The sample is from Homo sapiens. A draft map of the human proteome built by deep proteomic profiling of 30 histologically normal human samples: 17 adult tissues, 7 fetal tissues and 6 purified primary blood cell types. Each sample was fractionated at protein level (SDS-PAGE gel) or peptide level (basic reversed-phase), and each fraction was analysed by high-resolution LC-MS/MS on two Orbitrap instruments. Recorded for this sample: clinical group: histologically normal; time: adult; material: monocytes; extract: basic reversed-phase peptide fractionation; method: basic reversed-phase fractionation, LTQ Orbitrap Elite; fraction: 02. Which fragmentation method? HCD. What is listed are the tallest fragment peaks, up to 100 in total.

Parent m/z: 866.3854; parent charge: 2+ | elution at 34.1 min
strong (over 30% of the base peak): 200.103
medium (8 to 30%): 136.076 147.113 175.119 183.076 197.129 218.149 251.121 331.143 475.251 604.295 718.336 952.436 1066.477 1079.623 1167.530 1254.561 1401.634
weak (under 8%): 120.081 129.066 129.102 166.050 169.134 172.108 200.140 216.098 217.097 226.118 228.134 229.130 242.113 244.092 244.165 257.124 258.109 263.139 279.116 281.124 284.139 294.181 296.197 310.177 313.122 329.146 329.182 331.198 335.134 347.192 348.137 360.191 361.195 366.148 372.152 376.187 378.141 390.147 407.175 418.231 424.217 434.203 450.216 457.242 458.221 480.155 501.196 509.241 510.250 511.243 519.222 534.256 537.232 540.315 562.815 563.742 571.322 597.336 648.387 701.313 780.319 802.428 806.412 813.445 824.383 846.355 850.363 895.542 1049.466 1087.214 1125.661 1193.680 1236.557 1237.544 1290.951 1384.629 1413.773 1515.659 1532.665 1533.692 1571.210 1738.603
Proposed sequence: AQMFSTNSFNEQEAK
Estimated confidence: 99%
Mods: none
Molecular formula: C73H110N20O27S
Share of listed intensity explained: 62%
Bond coverage: 12 of 14
Organism: Homo sapiens
Measured neutral mass: 1730.756 Da
Marked peaks: y_1 +K (147.113); y_2 +A (218.149); y_3 +E (347.192); y_4 +Q (475.251); y_5 +E (604.295); y_6 +N (718.336); y_8 +SF (952.436); y_9 +N (1066.477); y_10 +T (1167.530); y_11 +S (1254.561); y_12 +F (1401.634); y_12++ (701.313); y_13 +M (1532.665); b_2 +AQ (200.103); b_3 +M (331.143); y_1-H2O (129.102); y_2-H2O (200.140); y_3-H2O (329.182); y_4-H2O (457.242); y_4-NH3 (458.221); y_9-NH3 (1049.466); y_11-H2O (1236.557); y_11-NH3 (1237.544); y_13-NH3 (1515.659); b_2-NH3 (183.076); a_2 (172.108); TN internal (216.098); NE internal (244.092); MF-CO internal (251.121); EQ internal (258.109); MF internal (279.116); QEA internal (329.146); MFS-H2O internal (348.137); MFS internal (366.148); NEQ internal (372.152); QMF internal (407.175); NEQE internal (501.196); FNEQ internal (519.222); imm(F) (120.081)